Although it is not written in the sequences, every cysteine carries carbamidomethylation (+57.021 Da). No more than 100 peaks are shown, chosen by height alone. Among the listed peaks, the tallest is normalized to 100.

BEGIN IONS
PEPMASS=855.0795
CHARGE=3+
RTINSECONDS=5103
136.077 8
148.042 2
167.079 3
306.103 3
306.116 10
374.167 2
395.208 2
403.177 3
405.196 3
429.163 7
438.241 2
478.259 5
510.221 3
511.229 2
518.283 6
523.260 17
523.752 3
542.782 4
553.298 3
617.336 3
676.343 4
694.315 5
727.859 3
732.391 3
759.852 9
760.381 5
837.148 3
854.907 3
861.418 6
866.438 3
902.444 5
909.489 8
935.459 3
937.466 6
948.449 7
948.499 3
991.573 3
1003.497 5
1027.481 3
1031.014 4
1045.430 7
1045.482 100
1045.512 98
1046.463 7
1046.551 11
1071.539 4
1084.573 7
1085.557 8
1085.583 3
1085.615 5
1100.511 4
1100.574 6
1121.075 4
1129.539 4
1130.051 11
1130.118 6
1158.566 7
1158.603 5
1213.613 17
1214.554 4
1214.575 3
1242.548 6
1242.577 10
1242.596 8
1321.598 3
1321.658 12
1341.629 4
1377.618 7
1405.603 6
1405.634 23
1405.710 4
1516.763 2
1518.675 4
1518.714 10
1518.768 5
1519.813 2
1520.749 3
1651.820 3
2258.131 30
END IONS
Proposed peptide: TGM[Oxidation]PTLGTHSSGVYIPSEDVLEEK
Certainty: fairly confident
Elemental formula: C110H175N27O41S | Error: +0.3 ppm | Share of listed intensity explained: 44% | Backbone bonds with an ion: 10 of 23 | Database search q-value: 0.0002 | Organism: Fasciola hepatica | Neutral mass: 2562.217 Da
Fragment matches: 136.08 (imm(Y)) | 306.12 (b3) | 405.20 (y3) | 429.16 (internal PSED) | 518.28 (y4) | 523.26 (y9^2+) | 553.30 (b6-CH4SO) | 694.32 (b14-H2O^2+) | 732.39 (y6) | 759.85 (b15^2+) | 861.42 (y7) | 935.46 (b10-CH4SO) | 948.45 (y8) | 1027.48 (y9-H2O) | 1045.51 (y9) | 1121.08 (y21-NH3^2+) | 1158.60 (y10) | 1242.58 (b13) | 1321.66 (y11) | 1405.63 (b14) | 1518.71 (b15) | 1651.82 (y15) | 2258.13 (y21)

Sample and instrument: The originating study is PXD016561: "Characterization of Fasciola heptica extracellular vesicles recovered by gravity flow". Source organism: Fasciola hepatica. The sample: material: extracellular vesicles from excretory-secretory products; time: adult stage, 5 h culture; extract: gravity flow dialysis isolation. Digestion was done with trypsin.